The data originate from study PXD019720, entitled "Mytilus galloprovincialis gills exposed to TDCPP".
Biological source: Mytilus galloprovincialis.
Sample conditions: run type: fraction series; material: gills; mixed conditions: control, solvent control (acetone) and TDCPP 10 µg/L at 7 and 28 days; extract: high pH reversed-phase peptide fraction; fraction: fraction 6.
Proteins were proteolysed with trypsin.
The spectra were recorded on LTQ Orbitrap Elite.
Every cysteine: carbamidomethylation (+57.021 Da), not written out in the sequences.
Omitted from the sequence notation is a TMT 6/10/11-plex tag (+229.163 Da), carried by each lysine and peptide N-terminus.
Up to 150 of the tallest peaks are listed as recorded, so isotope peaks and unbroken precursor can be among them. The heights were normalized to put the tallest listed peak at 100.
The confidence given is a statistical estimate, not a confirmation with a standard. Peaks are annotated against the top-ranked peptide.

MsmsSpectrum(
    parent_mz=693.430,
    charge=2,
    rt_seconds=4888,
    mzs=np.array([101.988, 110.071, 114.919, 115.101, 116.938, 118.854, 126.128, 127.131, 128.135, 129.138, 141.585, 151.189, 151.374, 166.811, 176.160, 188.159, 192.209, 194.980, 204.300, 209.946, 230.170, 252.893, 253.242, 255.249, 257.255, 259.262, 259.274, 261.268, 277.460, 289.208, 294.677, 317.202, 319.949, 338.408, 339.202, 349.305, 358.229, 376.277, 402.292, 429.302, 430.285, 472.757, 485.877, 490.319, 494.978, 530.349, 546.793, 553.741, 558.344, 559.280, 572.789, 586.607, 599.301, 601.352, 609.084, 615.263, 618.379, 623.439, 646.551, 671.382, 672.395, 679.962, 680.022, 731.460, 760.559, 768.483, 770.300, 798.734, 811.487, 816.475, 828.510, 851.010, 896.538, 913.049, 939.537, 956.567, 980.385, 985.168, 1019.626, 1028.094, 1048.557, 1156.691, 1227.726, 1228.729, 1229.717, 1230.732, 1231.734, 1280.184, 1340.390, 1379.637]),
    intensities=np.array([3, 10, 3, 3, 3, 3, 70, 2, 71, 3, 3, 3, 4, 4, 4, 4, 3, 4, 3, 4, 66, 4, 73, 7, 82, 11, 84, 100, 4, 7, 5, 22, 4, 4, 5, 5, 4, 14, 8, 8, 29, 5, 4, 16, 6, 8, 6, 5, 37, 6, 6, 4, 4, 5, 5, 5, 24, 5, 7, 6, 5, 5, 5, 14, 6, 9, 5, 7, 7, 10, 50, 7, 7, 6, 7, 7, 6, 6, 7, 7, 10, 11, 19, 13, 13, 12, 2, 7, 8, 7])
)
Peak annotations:
376.277,y1
490.319,y2
618.379,y3
731.460,y4
828.510,y5
956.567,y6
317.202,b1
430.285,b2
558.344,b3
768.483,b5
896.538,b6
601.352,y3-17
811.487,y5-17
939.537,y6-17
289.208,a1
402.292,a2
530.349,a3
339.202,int IQP
230.170,intact tag
126.128,tag reporter
127.131,tag reporter
128.135,tag reporter
129.138,tag reporter
ID: SIQPIQNK
Probability correct: 0.99
Mods: only the fixed ones
Molecular formula: C56[13C]8H110N14[15N]2O17
Neutral mass: 1384.845 Da